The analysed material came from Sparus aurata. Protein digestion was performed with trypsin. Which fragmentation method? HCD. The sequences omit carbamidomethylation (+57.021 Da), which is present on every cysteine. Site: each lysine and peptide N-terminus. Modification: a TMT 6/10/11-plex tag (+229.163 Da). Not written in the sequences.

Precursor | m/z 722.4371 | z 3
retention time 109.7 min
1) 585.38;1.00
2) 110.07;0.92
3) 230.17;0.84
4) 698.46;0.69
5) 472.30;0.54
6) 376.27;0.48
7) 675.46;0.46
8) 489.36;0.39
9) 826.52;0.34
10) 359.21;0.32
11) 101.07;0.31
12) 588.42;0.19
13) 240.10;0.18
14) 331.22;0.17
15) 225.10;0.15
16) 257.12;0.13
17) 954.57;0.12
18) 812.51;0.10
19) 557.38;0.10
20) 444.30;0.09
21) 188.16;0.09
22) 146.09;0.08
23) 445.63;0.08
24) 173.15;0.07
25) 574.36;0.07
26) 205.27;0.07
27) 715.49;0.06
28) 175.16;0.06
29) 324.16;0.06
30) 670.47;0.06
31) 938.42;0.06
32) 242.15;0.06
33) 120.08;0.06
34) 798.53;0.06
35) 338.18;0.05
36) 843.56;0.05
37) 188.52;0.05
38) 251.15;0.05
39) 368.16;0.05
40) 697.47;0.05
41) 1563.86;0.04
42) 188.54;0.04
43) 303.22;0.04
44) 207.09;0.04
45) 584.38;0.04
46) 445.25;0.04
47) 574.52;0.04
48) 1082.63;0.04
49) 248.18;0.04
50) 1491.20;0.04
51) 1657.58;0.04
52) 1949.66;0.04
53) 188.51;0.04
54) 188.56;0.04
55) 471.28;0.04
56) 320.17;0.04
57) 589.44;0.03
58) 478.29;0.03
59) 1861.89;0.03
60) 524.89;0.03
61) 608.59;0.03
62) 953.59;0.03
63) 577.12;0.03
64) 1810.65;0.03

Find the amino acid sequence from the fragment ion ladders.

Converting the precursor at m/z 722.4371 (3+) to neutral mass gives 2164.289 Da.

y ladder, starting at 19.018 for water plus a proton, read from the C-terminus:
y1 376.27: +357.25 = K(+229.16)
y2 489.36: +113.09 = L/I
y3 588.42: +99.06 = V
y4 675.46: +87.04 = S
y5 812.51: +137.05 = H
From the final y ion to the whole peptide (MH+): 1352.79 = residues left unassigned

b ladder, starting at 1.007 for a proton, read from the N-terminus:
b1 359.21: +358.20 = E with the terminal +229.16
b2 472.30: +113.09 = L/I
b3 585.38: +113.08 = L/I
b4 698.46: +113.08 = L/I
b5 826.52: +128.06 = Q
b6 954.57: +128.05 = Q
b7 1082.63: +128.06 = Q

Joining the ladders at b 1082.63 and y 812.51: 271.16 = residues left unassigned

The steps fix ELLLQQQ<gap 271.16>HSVLK, where a mass stands for residues that they leave open. Read L as L or I.

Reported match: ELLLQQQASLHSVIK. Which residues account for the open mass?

Gap 271.16 -> ASL (271.153)
Peptide mass: 2164.299 Da (calculated).

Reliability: very high
Assigned peaks:
376.27,y_1 +K
489.36,y_2 +I
588.42,y_3 +V
675.46,y_4 +S
812.51,y_5 +H
359.21,b_1 +E
472.30,b_2 +L
585.38,b_3 +L
698.46,b_4 +L
826.52,b_5 +Q
954.57,b_6 +Q
1082.63,b_7 +Q
331.22,a_1
444.30,a_2
557.38,a_3
670.47,a_4
798.53,a_5
207.09,HS-H2O internal
225.10,HS internal
242.15,LQ internal
251.15,LH internal
257.12,QQ internal
320.17,SLH-H2O internal
324.16,HSV internal
338.18,SLH internal
101.07,immonium Q
110.07,immonium H
230.17,intact tag